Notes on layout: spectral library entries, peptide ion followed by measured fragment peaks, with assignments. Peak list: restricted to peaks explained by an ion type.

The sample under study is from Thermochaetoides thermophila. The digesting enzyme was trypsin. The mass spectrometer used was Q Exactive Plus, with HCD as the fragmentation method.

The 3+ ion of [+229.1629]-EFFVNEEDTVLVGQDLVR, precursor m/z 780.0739
102.0547|0.085 imm E
120.0801|0.052 imm F
158.0915|0.019 y1-NH3
175.1185|0.175 y1
185.1640|0.066 int(VL-CO)
189.0860|0.023 int(DT-CO)
199.0706|0.048 int(DT-H2O)
201.1226|0.020 int(TV)
213.1588|0.051 int(VL)
214.1181|0.023 int(VN)
216.0969|0.030 int(NE-CO)
217.0816|0.078 int(DT)
226.0812|0.052 int(NE-H2O)
227.0652|0.046 int(ED-H2O)
230.1687|0.033 whole tag
241.0809|0.046 int(EE-H2O)
244.0921|0.151 int(NE)
245.0755|0.034 int(ED)
257.1600|0.028 y2-NH3
259.0916|0.039 int(EE)
274.1860|0.051 y2
301.1125|0.048 int(GQD)
328.1129|0.094 int(EDT-H2O)
328.1853|0.019 int(DLV)
346.1233|0.023 int(EDT)
356.1080|0.058 int(EED-H2O)
359.2126|0.072 b1
373.1345|0.038 int(NEE)
374.1169|0.023 int(EED)
387.2702|0.186 y3
400.1808|0.027 int(VGQD)
478.2834|0.020 a2
485.2709|0.023 y4-NH3
488.1621|0.068 int(NEED)
502.2957|0.068 y4
506.2798|0.157 b2
625.3531|0.043 a3
630.3557|0.105 y5
653.3486|0.585 b3
670.3537|0.056 y6-NH3
687.3770|0.974 y6
724.4233|0.048 a4
752.4165|0.777 b4
769.4254|0.023 y7-NH3
786.4450|0.725 y7
866.4589|0.457 b5
882.5057|0.033 y8-NH3
899.5287|1.000 y8
967.5071|0.028 a6
968.5083|0.031 a6 iso1
995.5015|0.375 b6
998.5982|0.150 y9
1096.5419|0.020 a7
1099.6450|0.083 y10
1107.5083|0.023 b7-NH3
1124.5442|0.188 b7
1214.6644|0.065 y11
1215.6740|0.070 y11 iso1
1239.5697|0.161 b8
1322.6068|0.256 b9-H2O
1340.6183|0.113 b9
1343.7175|0.027 y12
1421.6656|0.025 b10-H2O
1439.6871|0.033 b10
Confidence in the match: 0.99

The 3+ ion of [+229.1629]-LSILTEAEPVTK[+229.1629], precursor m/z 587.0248
102.0547|0.098 imm E
169.1331|0.212 int(PV-CO)
173.0919|0.014 int(EA-CO)
183.0760|0.018 int(EA-H2O)
197.1280|0.143 int(PV)
201.0865|0.066 int(EA)
203.1019|0.010 int(TE-CO)
213.0864|0.040 int(TE-H2O)
230.1696|0.094 whole tag
231.0970|0.058 int(TE)
280.1645|0.010 int(PVT-H2O)
298.1749|0.021 int(PVT)
302.1335|0.023 int(TEA)
315.2587|0.013 a1
328.2195|0.041 y4-H2O^2+
337.2249|0.232 y4^2+
343.2531|0.046 b1
376.2745|0.204 y1
412.2740|0.011 b2-H2O
430.2847|0.084 b2
477.3220|0.761 y2
515.3740|0.039 a3
525.3588|0.029 b3-H2O
543.3691|0.295 b3
558.3788|0.015 y3-H2O
576.3907|0.221 y3
628.4567|0.014 a4
655.4389|0.026 y4-H2O
656.4533|0.394 b4
673.4430|1.000 y4
729.5080|0.010 a5
739.4904|0.246 b5-H2O
757.5008|0.223 b5
784.4747|0.039 y5-H2O
802.4863|0.040 y5
858.5478|0.039 a6
868.5335|0.067 b6-H2O
873.5241|0.029 y6
886.5432|0.312 b6
929.5860|0.018 a7
939.5704|0.011 b7-H2O
957.5802|0.232 b7
1058.6282|0.036 a8
1068.6088|0.012 b8-H2O
1086.6221|0.241 b8
Confidence in the match: 0.99

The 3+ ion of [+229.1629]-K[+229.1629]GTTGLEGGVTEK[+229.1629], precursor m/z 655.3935
230.1695|0.616 whole tag
303.6856|0.060 y3^2+
322.7273|0.053 b2^2+
373.2524|0.142 b3^2+
376.2747|0.675 y1
423.7747|0.134 b4^2+
452.2859|0.457 b5^2+
505.3170|0.303 y2
508.8270|0.439 b6^2+
573.3488|1.000 b7^2+
601.8596|0.401 b8^2+
606.3650|0.942 y3
630.3705|0.834 b9^2+
649.3886|0.497 precursor-H2O^3+
679.9046|0.505 b10^2+
705.4308|0.147 y4
721.4219|0.092 b11-H2O^2+
730.4282|0.198 b11^2+
762.4565|0.260 y5
794.9531|0.165 b12^2+
819.4756|0.823 y6
930.5066|0.066 y7-H2O
948.5165|0.450 y7
988.6519|0.064 a6
1016.6475|0.111 b6
1061.5925|0.090 y8
1118.6285|0.166 y9
1145.6909|0.093 b7
1219.6724|0.090 y10
1259.7356|0.120 b9
1330.8137|0.056 a10
1358.7992|0.071 b10
1377.7291|0.060 y12
Confidence in the match: 0.99